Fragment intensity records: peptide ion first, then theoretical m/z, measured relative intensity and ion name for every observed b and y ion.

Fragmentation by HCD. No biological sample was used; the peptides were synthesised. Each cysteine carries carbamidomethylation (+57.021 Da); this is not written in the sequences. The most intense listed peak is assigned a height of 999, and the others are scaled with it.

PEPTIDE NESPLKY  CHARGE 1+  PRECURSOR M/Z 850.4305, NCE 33
(244.0928;539) "b2+"
(310.1761;999) "y2+"
(331.1248;350) "b3+"
(423.2602;90) "y3+"
(428.1776;230) "b4+"
(520.3130;939) "y4+"
(541.2617;120) "b5+"
(607.3450;380) "y5+"
(669.3566;70) "b6+"
(736.3876;40) "y6+"

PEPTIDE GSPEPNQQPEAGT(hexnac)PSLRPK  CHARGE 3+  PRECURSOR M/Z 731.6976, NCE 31
(145.0608;70) "b2+"
(242.1135;120) "b3+"
(244.1656;160) "y2+"
(349.2214;310) "y6++"
(371.1561;360) "b4+"
(400.2667;80) "y3+"
(678.3619;150) "y11++"
(697.4355;999) "y6+"
(710.3104;70) "b7+"
(838.3690;210) "b8+"
(911.9683;939) "y15++"
(976.4896;70) "y16++"
(1025.0160;190) "y17++"
(1058.5841;270) "y8+"
(1129.6212;160) "y9+"
(1258.6638;340) "y10+"
(1355.7166;380) "y11+"

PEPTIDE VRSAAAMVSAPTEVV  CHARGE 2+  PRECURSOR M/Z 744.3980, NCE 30
(118.0863;40) "y1+"
(217.1547;140) "y2+"
(344.1840;20) "b7++"
(393.7182;40) "b8++"
(437.2342;30) "b9++"
(472.7527;30) "b10++"
(485.2831;50) "b5+"
(521.2791;40) "b11++"
(544.2977;280) "y5+"
(556.3202;80) "b6+"
(615.3348;40) "y6+"
(636.3243;60) "b13++"
(685.8585;20) "b14++"
(687.3607;150) "b7+"
(786.4291;280) "b8+"
(873.4611;180) "b9+"
(944.4982;999) "b10+"
(1142.5986;60) "b12+"
(1271.6412;280) "b13+"

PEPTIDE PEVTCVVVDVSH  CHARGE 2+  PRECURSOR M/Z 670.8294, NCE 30
(156.0768;440) "y1+"
(227.1026;999) "b2+"
(243.1088;370) "y2+"
(326.1711;440) "b3+"
(342.1772;180) "y3+"
(427.2187;140) "b4+"
(457.2041;220) "y4+"
(556.2725;190) "y5+"
(587.2494;70) "b5+"
(655.3409;290) "y6+"
(686.3178;190) "b6+"
(754.4094;160) "y7+"
(785.3862;120) "b7+"
(914.4400;190) "y8+"
(999.4816;130) "b9+"
(1015.4877;350) "y9+"
(1114.5562;340) "y10+"

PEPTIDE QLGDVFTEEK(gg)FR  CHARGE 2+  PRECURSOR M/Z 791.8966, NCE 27
(175.1190;80) "y1+"
(242.1499;110) "b2+"
(299.1714;40) "b3+"
(322.1874;80) "y2+"
(414.1983;90) "b4+"
(513.2667;60) "b5+"
(535.7669;50) "y7++"
(564.3253;110) "y3+"
(585.3011;30) "y8++"
(671.3253;60) "y10++"
(693.3679;170) "y4+"
(727.8674;50) "y11++"
(822.4105;270) "y5+"
(923.4581;649) "y6+"
(1070.5265;999) "y7+"
(1169.5950;230) "y8+"
(1284.6219;80) "y9+"
(1341.6433;549) "y10+"
(1408.6743;30) "b11+"

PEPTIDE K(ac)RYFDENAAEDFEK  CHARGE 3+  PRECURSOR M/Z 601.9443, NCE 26
(147.1128;70) "y1+"
(276.1554;70) "y2+"
(327.2139;40) "b2+"
(369.6689;50) "y6++"
(376.6899;210) "b5++"
(405.1874;50) "y7++"
(423.2238;100) "y3+"
(441.2112;180) "b6++"
(462.2089;20) "y8++"
(490.2773;60) "b3+"
(498.2327;460) "b7++"
(533.7513;400) "b8++"
(538.2507;270) "y4+"
(637.3456;160) "b4+"
(667.2933;719) "y5+"
(691.3046;10) "b11++"
(738.3304;999) "y6+"
(752.3726;360) "b5+"
(809.3676;360) "y7+"
(881.4152;410) "b6+"
(923.4105;150) "y8+"
(995.4581;190) "b7+"
(1052.4531;20) "y9+"
(1066.4952;50) "b8+"

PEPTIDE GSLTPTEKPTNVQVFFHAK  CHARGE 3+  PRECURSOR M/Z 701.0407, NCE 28
(258.1448;70) "b3+"
(355.2088;40) "y3+"
(359.1925;270) "b4+"
(456.2453;80) "b5+"
(502.2773;30) "y4+"
(644.3458;20) "y11++"
(649.3456;90) "y5+"
(708.3933;40) "y12++"
(748.4141;90) "y6+"
(772.9146;30) "y13++"
(814.4305;20) "b8+"
(823.4385;50) "y14++"
(871.9648;999) "y15++"
(876.4727;70) "y7+"
(922.4887;170) "y16++"
(975.5411;20) "y8+"
(1287.6844;110) "y11+"

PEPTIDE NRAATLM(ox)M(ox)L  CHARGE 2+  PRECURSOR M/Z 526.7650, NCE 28
(132.1019;20) "y1+"
(271.1513;60) "b2+"
(279.1373;529) "y2+"
(314.1823;80) "b6++"
(342.1884;30) "b3+"
(387.7000;659) "b7++"
(413.2256;220) "b4+"
(426.1727;260) "y3+"
(461.2177;160) "b8++"
(514.2732;210) "b5+"
(539.2568;50) "y4+"
(627.3573;639) "b6+"
(640.3044;40) "y5+"
(774.3927;999) "b7+"
(782.3787;10) "y7+"
(921.4281;170) "b8+"

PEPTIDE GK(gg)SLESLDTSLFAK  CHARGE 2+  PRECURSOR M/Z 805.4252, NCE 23
(147.1128;110) "y1+"
(218.1499;210) "y2+"
(300.1666;859) "b2+"
(365.2183;280) "y3+"
(387.1987;400) "b3+"
(478.3024;90) "y4+"
(500.2827;330) "b4+"
(565.3344;120) "y5+"
(629.3253;519) "b5+"
(666.3821;220) "y6+"
(716.3574;160) "b6+"
(732.3724;40) "b13++"
(776.9145;290) "y13++"
(781.4091;390) "y7+"
(829.4414;230) "b7+"
(894.4931;210) "y8+"
(944.4683;140) "b8+"
(981.5251;729) "y9+"
(1045.5160;50) "b9+"
(1110.5677;490) "y10+"
(1132.5481;50) "b10+"
(1223.6519;350) "y11+"
(1245.6321;110) "b11+"
(1310.6838;999) "y12+"
(1392.7006;120) "b12+"
(1463.7377;90) "b13+"

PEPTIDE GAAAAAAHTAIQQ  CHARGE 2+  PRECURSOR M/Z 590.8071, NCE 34
(129.0659;410) "b2+"
(147.0764;999) "y1+"
(200.1030;819) "b3+"
(271.1401;380) "b4+"
(275.1350;180) "y2+"
(342.1772;190) "b5+"
(361.6826;20) "b9++"
(397.2012;20) "b10++"
(413.2143;120) "b6+"
(484.2514;100) "b7+"
(560.3038;20) "y5+"
(621.3104;210) "b8+"
(697.3628;60) "y6+"
(722.3580;280) "b9+"
(768.3999;60) "y7+"
(793.3951;569) "b10+"
(839.4370;90) "y8+"
(906.4792;529) "b11+"
(910.4741;140) "y9+"
(981.5112;70) "y10+"
(1034.5377;170) "b12+"
(1052.5483;20) "y11+"

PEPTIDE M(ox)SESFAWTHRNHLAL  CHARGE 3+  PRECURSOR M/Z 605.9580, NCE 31
(132.1019;150) "y1+"
(203.1390;300) "y2+"
(235.0747;539) "b2+"
(316.2231;50) "y3+"
(364.1173;250) "b3+"
(430.7461;80) "y7++"
(451.1493;30) "b4+"
(453.2820;20) "y4+"
(481.2700;150) "y8++"
(574.3096;240) "y9++"
(609.8282;440) "y10++"
(682.2960;160) "b11++"
(683.3624;410) "y11++"
(723.4260;100) "y6+"
(726.8784;999) "y12++"
(750.8255;210) "b12++"
(791.3997;689) "y13++"
(807.3676;50) "b13++"
(834.9157;599) "y14++"
(860.4849;170) "y7+"
(961.5327;150) "y8+"
(1147.6119;70) "y9+"
(1218.6490;40) "y10+"

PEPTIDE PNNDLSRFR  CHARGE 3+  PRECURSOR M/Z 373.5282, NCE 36
(175.1190;467) "y1+"
(212.1030;119) "b2+"
(239.6479;43) "y3++"
(283.1639;195) "y4++"
(322.1874;348) "y2+"
(326.1459;33) "b3+"
(339.7059;999) "y5++"
(397.2194;109) "y6++"
(441.1729;43) "b4+"
(454.2408;206) "y7++"
(478.2885;22) "y3+"
(511.2623;402) "y8++"
(565.3205;87) "y4+"
(678.4045;43) "y5+"
(793.4315;22) "y6+"

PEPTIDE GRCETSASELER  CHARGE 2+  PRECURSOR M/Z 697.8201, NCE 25
(175.1190;999) "y1+"
(214.1299;203) "b2+"
(374.1605;72) "b3+"
(417.2456;478) "y3+"
(489.7009;101) "b9++"
(503.2031;319) "b4+"
(546.2429;87) "b10++"
(591.2588;116) "y10++"
(610.7642;130) "b11++"
(633.3203;87) "y5+"
(669.3093;72) "y11++"
(704.3574;101) "y6+"
(762.3199;72) "b7+"
(791.3893;203) "y7+"
(892.4371;478) "y8+"
(978.3945;550) "b9+"
(1021.4796;116) "y9+"
(1091.4786;159) "b10+"
(1181.5103;420) "y10+"
(1220.5212;811) "b11+"